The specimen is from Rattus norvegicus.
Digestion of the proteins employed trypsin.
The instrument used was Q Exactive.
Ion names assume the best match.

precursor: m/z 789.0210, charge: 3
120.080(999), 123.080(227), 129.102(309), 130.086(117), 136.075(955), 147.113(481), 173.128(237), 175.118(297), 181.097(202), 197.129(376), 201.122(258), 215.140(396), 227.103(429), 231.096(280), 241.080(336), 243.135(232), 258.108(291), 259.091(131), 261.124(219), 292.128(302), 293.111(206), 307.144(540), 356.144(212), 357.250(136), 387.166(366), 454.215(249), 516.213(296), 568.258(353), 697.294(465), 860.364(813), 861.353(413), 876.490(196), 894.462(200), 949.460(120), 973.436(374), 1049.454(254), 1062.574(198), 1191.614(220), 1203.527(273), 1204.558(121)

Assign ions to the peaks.
| m/z | ion |
|---|---|
| 120.08 | immonium F |
| 129.10 | y1-H2O |
| 130.09 | y1-NH3 |
| 136.08 | immonium Y |
| 147.11 | y1 |
| 197.13 | internal IT-H2O |
| 215.14 | internal IT |
| 231.10 | internal TE |
| 241.08 | internal EE-H2O |
| 243.14 | internal EL |
| 258.11 | internal QE |
| 259.09 | internal EE |
| 292.13 | b2 |
| 307.14 | y2 |
| 454.22 | y3 |
| 568.26 | y4 |
| 697.29 | y5 |
| 860.36 | y6 |
| 973.44 | y7 |
| 1049.45 | b8 |
| 1203.53 | y9 |

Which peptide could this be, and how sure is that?
* YQQELEEEITELYENFC[Carbamidomethyl]K (prob. 0.99)